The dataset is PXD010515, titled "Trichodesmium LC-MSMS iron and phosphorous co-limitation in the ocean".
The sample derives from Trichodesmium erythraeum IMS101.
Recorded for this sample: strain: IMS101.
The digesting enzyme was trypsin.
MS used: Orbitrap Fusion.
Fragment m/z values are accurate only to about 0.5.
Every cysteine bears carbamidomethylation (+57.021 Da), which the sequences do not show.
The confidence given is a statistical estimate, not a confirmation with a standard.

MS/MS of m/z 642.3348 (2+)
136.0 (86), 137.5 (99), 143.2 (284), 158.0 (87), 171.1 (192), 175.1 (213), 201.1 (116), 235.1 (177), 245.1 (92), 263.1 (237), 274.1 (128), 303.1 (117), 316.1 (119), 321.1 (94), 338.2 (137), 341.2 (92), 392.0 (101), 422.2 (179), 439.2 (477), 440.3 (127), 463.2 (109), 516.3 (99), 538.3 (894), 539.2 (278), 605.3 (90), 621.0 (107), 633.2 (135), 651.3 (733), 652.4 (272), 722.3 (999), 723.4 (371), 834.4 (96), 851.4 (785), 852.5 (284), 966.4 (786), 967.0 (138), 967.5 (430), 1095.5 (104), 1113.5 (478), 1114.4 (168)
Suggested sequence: GLFDEAIVTYR (confident, 99%)
Chemical formula: C59H90N14O18
Monoisotopic mass: 1282.6558 Da
Mass error: -0.5 ppm
Cleavages seen: 9 of 10
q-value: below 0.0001
Protein match: TPR repeat (Tery_1499, Q115N9)
Position in protein: 125-135
Species: Trichodesmium erythraeum
Precursor neutral mass: 1282.655 Da
Explained peaks: 136.0 (imm Y), 143.2 (a2), 158.0 (y1-NH3), 171.1 (b2), 175.1 (y1), 321.1 (y2-NH3), 338.2 (y2), 422.2 (y3-NH3), 439.2 (y3), 440.3 (y3 isotope), 538.3 (y4), 539.2 (y4 isotope), 651.3 (y5), 652.4 (y5 isotope), 722.3 (y6), 723.4 (y6 isotope), 834.4 (y7-NH3), 851.4 (y7), 852.5 (y7 isotope), 966.4 (y8), 1095.5 (y9-H2O), 1113.5 (y9), 1114.4 (y9 isotope)